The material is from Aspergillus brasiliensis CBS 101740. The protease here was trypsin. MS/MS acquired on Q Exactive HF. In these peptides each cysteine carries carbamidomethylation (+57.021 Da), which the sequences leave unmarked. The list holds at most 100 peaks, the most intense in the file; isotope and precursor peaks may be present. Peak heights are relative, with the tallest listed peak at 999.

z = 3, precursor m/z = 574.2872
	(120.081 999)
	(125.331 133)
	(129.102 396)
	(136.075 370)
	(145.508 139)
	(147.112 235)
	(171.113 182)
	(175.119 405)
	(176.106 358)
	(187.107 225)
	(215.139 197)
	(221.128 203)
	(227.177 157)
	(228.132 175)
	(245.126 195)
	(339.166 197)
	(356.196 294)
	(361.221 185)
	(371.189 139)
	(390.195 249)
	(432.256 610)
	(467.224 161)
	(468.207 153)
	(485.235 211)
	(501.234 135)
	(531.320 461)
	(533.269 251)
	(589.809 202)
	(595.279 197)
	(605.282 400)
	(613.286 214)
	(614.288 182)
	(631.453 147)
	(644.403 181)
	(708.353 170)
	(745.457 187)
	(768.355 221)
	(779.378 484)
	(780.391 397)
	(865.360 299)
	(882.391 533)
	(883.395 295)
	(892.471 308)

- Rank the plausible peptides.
  QNIEQLLNYSQNEK [99%]

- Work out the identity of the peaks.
  147.112 [y_1] | 390.195 [y_3] | 605.282 [y_5] | 768.355 [y_6] | 882.391 [y_7] | 356.196 [b_3] | 485.235 [b_4] | 613.286 [b_5] | 129.102 [y_1-H2O] | 501.234 [y_4-NH3] | 865.360 [y_7-NH3] | 339.166 [b_3-NH3] | 467.224 [b_4-H2O] | 468.207 [b_4-NH3] | 595.279 [b_5-H2O] | 708.353 [b_6-H2O] | 371.189 [internal IEQ] | 136.075 [imm(Y)] | 883.395 [y_7+i]

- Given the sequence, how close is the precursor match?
  Calculated m/z: 574.2882; error: -1.7 ppm.